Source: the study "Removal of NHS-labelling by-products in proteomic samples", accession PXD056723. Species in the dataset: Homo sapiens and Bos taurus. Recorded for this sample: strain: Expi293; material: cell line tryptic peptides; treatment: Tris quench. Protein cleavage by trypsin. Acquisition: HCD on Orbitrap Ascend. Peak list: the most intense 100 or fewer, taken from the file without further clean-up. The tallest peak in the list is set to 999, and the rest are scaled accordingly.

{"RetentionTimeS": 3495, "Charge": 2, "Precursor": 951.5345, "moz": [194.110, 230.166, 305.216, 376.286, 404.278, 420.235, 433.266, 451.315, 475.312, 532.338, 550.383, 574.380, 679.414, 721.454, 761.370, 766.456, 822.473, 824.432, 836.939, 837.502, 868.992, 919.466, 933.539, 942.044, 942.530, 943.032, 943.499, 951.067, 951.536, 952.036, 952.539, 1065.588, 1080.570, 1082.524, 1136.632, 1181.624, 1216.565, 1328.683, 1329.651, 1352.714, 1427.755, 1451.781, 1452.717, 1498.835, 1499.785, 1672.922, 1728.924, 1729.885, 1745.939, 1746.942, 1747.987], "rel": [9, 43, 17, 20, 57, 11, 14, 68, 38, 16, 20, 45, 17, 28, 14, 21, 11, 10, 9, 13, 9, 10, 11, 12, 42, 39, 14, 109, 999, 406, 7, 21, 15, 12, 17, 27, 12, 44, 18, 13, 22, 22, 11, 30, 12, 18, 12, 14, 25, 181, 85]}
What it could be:
1) [TMTpro]-VAVFTENASEVK[TMTpro] (0.99)
Modifications: a TMTpro tag on the N-terminus and a TMTpro tag on K12
Formula: C73[13C]14H142N16[15N]4O26
Precursor error: -11.1 ppm
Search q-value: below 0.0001
Protein: Large ribosomal subunit protein uL1m (MRPL1, Q9BYD6)
Position in protein: 157-168
Order taken from the database: E6-N7
Peak identities: 376.286 -> a1 | 404.278 -> b1 | 451.315 -> y1 | 475.312 -> b2 | 550.383 -> y2 | 574.380 -> b3 | 679.414 -> y3 | 721.454 -> b4 | 766.456 -> y4 | 837.502 -> y5 | 933.539 -> b6-H2O | 942.530 -> p-H2O++ | 943.032 -> p-H2O++ isotope | 951.536 -> p++ | 952.036 -> p++ isotope | 952.539 -> p++ 2nd isotope | 1065.588 -> b7 | 1080.570 -> y7 | 1136.632 -> b8 | 1181.624 -> y8 | 1328.683 -> y9 | 1352.714 -> b10 | 1427.755 -> y10 | 1451.781 -> b11 | 1498.835 -> y11